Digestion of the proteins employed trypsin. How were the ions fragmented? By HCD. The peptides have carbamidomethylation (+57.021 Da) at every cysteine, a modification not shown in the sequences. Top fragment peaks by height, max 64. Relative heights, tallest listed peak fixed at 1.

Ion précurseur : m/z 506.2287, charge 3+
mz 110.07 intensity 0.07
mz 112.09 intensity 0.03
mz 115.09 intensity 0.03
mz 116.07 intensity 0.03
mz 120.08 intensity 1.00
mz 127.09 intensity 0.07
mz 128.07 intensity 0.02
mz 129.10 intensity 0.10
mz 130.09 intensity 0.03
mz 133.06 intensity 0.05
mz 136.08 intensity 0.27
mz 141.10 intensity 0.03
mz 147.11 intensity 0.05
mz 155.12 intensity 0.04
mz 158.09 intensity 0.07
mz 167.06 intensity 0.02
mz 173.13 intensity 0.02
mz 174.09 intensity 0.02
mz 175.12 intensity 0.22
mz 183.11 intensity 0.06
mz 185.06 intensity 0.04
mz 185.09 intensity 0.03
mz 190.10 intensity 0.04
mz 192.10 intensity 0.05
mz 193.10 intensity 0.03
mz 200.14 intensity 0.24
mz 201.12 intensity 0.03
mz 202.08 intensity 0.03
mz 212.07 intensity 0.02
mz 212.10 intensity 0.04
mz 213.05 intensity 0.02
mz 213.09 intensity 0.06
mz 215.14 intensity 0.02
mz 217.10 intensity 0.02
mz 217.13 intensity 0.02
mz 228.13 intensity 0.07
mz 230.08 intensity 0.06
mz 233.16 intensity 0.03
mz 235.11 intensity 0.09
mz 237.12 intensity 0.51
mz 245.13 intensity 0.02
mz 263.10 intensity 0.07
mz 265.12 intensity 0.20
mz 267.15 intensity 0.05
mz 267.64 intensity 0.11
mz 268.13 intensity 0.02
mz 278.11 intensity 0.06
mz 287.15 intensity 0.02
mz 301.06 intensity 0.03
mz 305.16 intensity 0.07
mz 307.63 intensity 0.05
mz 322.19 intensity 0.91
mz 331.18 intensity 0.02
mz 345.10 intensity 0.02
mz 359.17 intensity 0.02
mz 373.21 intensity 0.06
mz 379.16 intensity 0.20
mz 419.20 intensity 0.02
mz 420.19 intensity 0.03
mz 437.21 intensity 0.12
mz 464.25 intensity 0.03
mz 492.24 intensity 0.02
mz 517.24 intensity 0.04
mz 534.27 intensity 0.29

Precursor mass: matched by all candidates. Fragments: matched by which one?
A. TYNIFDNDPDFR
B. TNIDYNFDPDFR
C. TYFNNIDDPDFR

(A)
Matched b and y ions by option: 8 for A, 5 for B and 6 for C.

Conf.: 99%
Ions assigned: F immonium 120.08, y2 322.19, a2 237.12, y4 534.27, Y immonium 136.08, int. NI-CO 200.14, y1 175.12, b2 265.12, b3 379.16, y3 437.21, y4^2+ 267.64, int. FD-CO 235.11, y2-NH3 305.16, int. FD 263.10, y1-NH3 158.09, int. NI 228.13, int. DP 213.09, int. YN 278.11, int. DN 230.08, y4-NH3 517.24, int. DP-CO 185.09, int. DN-CO 202.08, R-NH3 immonium 112.09, a4 464.25, y3-NH3 420.19, b4 492.24, int. DND 345.10